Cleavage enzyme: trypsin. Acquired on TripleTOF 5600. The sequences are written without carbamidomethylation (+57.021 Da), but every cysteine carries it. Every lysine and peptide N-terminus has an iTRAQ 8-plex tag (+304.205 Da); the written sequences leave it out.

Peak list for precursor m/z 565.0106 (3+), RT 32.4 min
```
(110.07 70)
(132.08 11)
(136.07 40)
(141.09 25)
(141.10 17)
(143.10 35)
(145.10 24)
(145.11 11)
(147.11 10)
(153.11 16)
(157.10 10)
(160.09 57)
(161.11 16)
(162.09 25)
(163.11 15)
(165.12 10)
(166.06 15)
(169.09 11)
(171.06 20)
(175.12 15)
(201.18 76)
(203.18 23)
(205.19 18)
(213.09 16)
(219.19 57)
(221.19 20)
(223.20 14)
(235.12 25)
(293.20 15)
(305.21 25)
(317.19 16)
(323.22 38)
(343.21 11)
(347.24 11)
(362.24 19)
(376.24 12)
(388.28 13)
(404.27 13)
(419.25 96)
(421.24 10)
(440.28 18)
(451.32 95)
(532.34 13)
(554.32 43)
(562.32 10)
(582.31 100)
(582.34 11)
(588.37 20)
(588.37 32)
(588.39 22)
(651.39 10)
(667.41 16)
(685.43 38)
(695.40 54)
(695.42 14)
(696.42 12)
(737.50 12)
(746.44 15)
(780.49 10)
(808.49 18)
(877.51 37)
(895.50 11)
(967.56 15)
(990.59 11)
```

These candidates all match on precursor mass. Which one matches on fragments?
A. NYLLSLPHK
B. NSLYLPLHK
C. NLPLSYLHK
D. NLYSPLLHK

A; NYLLSLPHK. Matched b and y ions per candidate: 9 for A, 4 for B, 4 for C and 5 for D.

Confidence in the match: almost certain
Ions assigned: 110.07 H immonium; 136.07 Y immonium; 305.21 whole tag; 343.21 y3^2+; 419.25 b1; 451.32 y1; 554.32 a2; 582.31 b2; 588.37 y2; 667.41 a3; 685.43 y3; 695.40 b3; 780.49 y4-H2O; 808.49 b4; 877.51 b5-H2O; 895.50 b5; 990.59 b6-H2O